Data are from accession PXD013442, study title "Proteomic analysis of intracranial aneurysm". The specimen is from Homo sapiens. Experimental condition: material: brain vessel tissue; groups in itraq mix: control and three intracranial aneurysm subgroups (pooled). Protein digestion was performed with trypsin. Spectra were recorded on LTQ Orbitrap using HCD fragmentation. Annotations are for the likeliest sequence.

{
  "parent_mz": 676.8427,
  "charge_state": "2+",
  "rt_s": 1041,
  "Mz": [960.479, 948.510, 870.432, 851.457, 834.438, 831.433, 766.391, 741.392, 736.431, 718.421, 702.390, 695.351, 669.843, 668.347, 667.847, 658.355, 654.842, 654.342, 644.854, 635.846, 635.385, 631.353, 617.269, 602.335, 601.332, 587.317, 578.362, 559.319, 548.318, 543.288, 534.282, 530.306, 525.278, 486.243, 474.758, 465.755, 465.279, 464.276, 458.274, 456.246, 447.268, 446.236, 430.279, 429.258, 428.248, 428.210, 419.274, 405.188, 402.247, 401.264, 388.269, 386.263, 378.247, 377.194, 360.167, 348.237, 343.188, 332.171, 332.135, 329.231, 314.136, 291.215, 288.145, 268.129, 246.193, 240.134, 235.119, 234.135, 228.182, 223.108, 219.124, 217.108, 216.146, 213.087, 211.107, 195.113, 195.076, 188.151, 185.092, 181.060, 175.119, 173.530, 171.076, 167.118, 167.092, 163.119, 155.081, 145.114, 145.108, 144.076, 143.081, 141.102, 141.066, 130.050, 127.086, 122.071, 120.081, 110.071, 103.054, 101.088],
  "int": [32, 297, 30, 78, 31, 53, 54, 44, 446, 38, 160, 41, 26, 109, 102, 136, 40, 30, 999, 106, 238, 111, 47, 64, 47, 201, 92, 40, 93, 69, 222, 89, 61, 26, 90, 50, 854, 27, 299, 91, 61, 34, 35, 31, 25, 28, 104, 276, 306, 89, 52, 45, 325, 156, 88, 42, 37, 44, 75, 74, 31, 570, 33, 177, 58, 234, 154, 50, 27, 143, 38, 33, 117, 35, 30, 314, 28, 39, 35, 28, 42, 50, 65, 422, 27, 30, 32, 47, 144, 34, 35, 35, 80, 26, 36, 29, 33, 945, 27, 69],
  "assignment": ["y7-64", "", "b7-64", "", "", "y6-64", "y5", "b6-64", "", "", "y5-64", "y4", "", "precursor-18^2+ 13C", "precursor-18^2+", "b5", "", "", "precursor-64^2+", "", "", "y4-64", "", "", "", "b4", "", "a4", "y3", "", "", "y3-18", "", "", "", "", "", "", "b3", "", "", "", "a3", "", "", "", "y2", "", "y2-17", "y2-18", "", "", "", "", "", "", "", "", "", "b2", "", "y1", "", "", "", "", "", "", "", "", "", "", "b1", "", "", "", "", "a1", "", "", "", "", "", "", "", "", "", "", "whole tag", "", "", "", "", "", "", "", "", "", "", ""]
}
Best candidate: [+144.1021]-ALEEAM[+15.9949]EQK[+144.1021] (0.90)
Mods: an iTRAQ 4-plex tag on the N-terminus, oxidation on M6 and an iTRAQ 4-plex tag on K9
Monoisotopic mass: 1351.6897 Da
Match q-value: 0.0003
Organism: Homo sapiens
Order not fixed by the main ion series: none